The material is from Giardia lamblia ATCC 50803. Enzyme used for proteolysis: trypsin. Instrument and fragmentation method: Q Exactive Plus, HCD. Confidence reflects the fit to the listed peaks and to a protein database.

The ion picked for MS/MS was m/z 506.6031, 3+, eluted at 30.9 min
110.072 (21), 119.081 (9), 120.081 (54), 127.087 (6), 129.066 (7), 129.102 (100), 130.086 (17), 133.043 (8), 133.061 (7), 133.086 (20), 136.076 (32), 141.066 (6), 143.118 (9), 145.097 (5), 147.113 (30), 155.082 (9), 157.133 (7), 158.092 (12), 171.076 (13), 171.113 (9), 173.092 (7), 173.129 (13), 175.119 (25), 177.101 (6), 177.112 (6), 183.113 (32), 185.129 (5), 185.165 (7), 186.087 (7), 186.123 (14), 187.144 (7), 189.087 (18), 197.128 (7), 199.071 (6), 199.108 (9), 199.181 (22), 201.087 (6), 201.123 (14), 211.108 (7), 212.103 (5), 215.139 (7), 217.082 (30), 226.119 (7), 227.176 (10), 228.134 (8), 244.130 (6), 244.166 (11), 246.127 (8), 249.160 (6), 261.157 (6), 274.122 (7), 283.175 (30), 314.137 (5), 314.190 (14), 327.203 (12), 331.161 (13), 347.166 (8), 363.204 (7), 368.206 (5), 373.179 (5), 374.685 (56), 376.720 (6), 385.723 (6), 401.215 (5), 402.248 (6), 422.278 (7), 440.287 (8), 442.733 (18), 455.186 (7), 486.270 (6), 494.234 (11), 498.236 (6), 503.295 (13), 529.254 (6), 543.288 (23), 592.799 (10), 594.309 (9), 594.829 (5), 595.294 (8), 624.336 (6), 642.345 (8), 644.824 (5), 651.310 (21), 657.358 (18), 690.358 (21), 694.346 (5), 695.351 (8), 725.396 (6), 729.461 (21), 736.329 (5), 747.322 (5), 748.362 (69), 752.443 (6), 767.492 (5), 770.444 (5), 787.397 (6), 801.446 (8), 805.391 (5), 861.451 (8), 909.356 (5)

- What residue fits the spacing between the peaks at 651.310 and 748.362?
  A residue mass of 97.053, that of proline (P), matches the observed gap of 97.052.

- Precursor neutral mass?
  It comes to 1516.787 Da, via (m/z − 1.00728) × 3.

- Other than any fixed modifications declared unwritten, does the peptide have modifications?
  No.

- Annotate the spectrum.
    120.081 immonium F
  129.102 y1-H2O+
  130.086 y1-NH3+
  147.113 y1+
  199.108 b2-NH3+
  212.103 internal PGG
  314.137 b3-NH3+
  327.203 internal PTK
  331.161 b3+
  374.685 y7++
  376.720 b7-H2O++
  385.723 b7++
  440.287 internal PTKL
  455.186 internal PGGEN
  486.270 y9-H2O++
  651.310 y6+
  657.358 b6+
  695.351 y13++
  748.362 y7+
  770.444 b7+
  861.451 y8+

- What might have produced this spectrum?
  KSDPTKLPGGENFK (almost certain, 98%)

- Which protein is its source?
  Uncharacterized protein (GL50803_004852, A8BTN1, Giardia intestinalis), residues 148 to 161.

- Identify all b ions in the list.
  b3, b6 and b7.

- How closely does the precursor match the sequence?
  theoretical_mz=506.6035; error=-0.7 ppm.

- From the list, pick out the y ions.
  y1, y6, y7, y8 and y13.